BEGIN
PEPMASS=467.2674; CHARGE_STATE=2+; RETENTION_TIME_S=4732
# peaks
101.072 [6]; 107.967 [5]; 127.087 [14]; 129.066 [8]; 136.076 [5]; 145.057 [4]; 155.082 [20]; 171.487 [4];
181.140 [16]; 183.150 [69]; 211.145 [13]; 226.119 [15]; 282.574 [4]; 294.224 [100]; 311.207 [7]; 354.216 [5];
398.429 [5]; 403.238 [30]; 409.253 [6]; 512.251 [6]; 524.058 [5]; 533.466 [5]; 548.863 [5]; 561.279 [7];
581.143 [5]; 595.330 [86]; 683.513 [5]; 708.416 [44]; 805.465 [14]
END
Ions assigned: 181.14 y1 +R(+6) | 294.22 y2 +L | 409.25 y3 +D | 595.33 y4 +W | 708.42 y5 +I | 805.47 y6 +P | 403.24 y6^2 | 129.07 b2 +AG | 226.12 b3 +P | 101.07 a2 | 127.09 internal GP-28 | 155.08 internal GP | 183.15 internal PI-28 | 211.15 internal PI | 512.25 internal PIWD
Suggested sequence: AGPIWDLR(+6)
Confidence in the match: very strong
Mods: a heavy SILAC label on R8; Formula: C37[13C]6H66N12O11; Measured neutral mass: 932.520 Da; Stretches of unproven order: A1-G2

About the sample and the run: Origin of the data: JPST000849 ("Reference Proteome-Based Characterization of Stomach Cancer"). Derived from Homo sapiens. Experimental condition: strain: MKN-74; material: cells; health: stomach cancer; fraction: fraction 7. Proteolysis: trypsin. Peptides were fragmented with HCD and the spectra were recorded on Q Exactive.